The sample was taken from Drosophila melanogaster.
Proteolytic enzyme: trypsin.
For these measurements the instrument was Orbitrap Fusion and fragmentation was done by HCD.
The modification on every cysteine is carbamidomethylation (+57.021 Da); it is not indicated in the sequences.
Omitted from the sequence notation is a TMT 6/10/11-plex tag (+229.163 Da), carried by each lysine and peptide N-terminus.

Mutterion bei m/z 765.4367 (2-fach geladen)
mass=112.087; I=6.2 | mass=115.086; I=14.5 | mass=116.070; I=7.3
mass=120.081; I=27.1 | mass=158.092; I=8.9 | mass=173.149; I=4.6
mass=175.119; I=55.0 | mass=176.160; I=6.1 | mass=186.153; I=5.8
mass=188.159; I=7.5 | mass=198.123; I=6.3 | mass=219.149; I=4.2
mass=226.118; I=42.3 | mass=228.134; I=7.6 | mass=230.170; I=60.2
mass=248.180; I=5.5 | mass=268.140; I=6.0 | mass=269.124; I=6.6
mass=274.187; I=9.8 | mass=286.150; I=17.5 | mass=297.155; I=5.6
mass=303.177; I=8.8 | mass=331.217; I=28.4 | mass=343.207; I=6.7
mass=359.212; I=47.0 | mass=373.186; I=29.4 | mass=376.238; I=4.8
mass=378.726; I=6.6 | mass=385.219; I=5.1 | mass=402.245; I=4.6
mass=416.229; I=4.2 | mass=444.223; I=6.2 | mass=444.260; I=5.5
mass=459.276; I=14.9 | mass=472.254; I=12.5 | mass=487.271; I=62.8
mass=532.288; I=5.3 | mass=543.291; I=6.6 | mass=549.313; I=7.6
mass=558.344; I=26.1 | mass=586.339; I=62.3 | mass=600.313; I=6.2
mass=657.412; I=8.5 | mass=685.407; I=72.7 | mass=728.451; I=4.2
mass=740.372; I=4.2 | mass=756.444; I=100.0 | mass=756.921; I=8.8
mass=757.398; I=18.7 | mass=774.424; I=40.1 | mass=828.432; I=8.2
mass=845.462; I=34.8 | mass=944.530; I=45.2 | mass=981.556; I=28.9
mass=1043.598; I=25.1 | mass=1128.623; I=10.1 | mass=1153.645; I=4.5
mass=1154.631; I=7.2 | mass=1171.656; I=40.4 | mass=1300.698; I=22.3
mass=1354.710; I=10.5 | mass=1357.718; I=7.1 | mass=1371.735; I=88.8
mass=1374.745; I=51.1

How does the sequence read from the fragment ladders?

From precursor m/z 765.4367 and charge 2+, the neutral mass comes to 1528.859 Da.

Starting from water plus a proton (19.018), the y series reads from the C-terminus:
y1 175.119: +156.101 = R
y2 303.177: +128.058 = Q
y3 402.245: +99.068 = V
y4 549.313: +147.068 = F
y6 774.424: +225.111 = a gap that could be P + Q
y7 845.462: +71.038 = A
y8 944.530: +99.068 = V
y9 1043.598: +99.068 = V
y10 1171.656: +128.058 = Q
The gap from the last y ion to the whole peptide (MH+) is 358.21, which corresponds to E with the terminal +229.16

The b ions, taken from the N-terminus, build up from a proton (1.007):
b1 359.212: +358.205 = E with the terminal +229.16
b2 487.271: +128.059 = Q
b3 586.339: +99.068 = V
b4 685.407: +99.068 = V
b5 756.444: +71.037 = A
b7 981.556: +225.112 = a gap that could be P + Q
b8 1128.623: +147.067 = F
Step from the last b ion to MH+ less water: 383.23 = a stretch of undetermined residues

Result: EQVVA[225.112]FVQR, incomplete where a mass is shown.

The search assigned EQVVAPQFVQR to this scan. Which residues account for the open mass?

PQ weighs 225.111, for the gap of 225.112.
Total: 1528.856 Da calculated, 1528.859 Da from the precursor.

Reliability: 0.99
Annotation:
- R-NH3 immonium, 112.087
- F immonium, 120.081
- y1-NH3, 158.092
- y1, 175.119
- internal-PQ-CO, 198.123
- internal-PQ, 226.118
- internal-QV, 228.134
- cleaved tag, 230.170
- y2-NH3, 286.150
- internal-APQ, 297.155
- y2, 303.177
- a1, 331.217
- b1, 359.212
- internal-PQF, 373.186
- y3-NH3, 385.219
- y3, 402.245
- internal-APQF, 444.223
- a2, 459.276
- internal-PQFV, 472.254
- b2, 487.271
- y4-NH3, 532.288
- y4, 549.313
- a3, 558.344
- b3, 586.339
- internal-PQFVQ, 600.313
- a4, 657.412
- b4, 685.407
- a5, 728.451
- b5, 756.444
- precursor-NH3++, 756.921
- y6-NH3, 757.398
- y6, 774.424
- y7-NH3, 828.432
- y7, 845.462
- y8, 944.530
- b7, 981.556
- y9, 1043.598
- b8, 1128.623
- y10-NH3, 1154.631
- y10, 1171.656